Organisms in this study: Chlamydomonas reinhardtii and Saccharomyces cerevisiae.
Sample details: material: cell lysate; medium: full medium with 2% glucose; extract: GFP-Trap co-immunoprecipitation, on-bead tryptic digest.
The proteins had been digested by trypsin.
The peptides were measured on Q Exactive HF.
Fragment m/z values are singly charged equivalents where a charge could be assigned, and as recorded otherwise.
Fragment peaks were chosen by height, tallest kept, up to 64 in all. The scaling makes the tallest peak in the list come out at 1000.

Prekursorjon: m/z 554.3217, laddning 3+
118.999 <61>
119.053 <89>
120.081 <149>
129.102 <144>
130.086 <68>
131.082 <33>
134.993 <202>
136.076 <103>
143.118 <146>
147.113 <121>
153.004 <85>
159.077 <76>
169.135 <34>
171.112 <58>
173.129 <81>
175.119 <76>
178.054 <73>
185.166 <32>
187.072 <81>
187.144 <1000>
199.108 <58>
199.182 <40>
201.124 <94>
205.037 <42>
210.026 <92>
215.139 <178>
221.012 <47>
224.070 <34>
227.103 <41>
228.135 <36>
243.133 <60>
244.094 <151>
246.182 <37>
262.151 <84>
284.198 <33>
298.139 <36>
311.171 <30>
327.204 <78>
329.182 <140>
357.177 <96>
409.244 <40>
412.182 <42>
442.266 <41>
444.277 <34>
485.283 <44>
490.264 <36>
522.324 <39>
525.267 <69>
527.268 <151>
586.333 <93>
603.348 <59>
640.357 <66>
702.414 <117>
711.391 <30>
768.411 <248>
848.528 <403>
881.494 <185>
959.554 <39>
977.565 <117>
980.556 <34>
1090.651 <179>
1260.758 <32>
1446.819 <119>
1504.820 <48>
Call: TLGEGILEPTKIYVK
Est. probability: 99%
Other contenders: -
PTMs: none
Molecular formula: C77H129N17O23
Precursor mass error: -0.9 ppm
Bonds covered: 9 of 14
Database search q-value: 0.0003
Neutral mass: 1659.943 Da
Order not fixed by the main ion series: T1-L2, G3-E4, G5-I6, P9-K11
Assigned peaks:
m/z 147.113: y1
m/z 246.182: y2
m/z 409.244: y3
m/z 522.324: y4
m/z 848.528: y7
m/z 977.565: y8
m/z 1090.651: y9
m/z 1260.758: y11
m/z 1446.819: y13
m/z 215.139: b2
m/z 129.102: y1-H2O
m/z 130.086: y1-NH3
m/z 959.554: y8-H2O
m/z 187.144: a2
m/z 244.094: GEG internal
m/z 284.198: GIL internal
m/z 327.204: PTK internal
m/z 357.177: LGEG internal
m/z 603.348: PTKIY internal
m/z 702.414: PTKIYV internal
m/z 136.076: Y immonium